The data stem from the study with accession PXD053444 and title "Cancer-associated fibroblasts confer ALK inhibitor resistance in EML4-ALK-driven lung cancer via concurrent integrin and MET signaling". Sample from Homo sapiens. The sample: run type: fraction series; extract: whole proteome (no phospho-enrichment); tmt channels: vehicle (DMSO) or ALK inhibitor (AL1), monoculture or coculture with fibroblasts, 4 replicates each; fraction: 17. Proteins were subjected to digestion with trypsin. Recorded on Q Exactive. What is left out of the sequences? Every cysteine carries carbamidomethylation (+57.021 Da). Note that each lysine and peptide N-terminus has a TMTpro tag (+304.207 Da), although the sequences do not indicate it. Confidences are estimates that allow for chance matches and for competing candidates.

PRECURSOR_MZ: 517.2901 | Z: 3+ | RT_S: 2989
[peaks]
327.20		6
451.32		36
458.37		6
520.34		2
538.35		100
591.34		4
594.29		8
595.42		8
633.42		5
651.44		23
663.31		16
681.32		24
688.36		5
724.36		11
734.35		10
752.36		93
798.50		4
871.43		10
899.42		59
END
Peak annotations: 451.32 -> y1 | 538.35 -> y2 | 651.44 -> y3 | 798.50 -> y4 | 594.29 -> b2 | 681.32 -> b3 | 752.36 -> b4 | 899.42 -> b5 | 520.34 -> y2-H2O | 633.42 -> y3-H2O | 663.31 -> b3-H2O | 734.35 -> b4-H2O | 724.36 -> a4 | 871.43 -> a5
Peptide matches:
1. CESAFLSK, 99%
PTMs: only the fixed ones | Chemical formula: C56[13C]14H114N12[15N]4O20S | Precursor mass error: +1.1 ppm | Protein match: Large ribosomal subunit protein eL24 (RPL24, P83731) | Residues: 36-43 | Organism: Homo sapiens | Observed mass: 1548.848 Da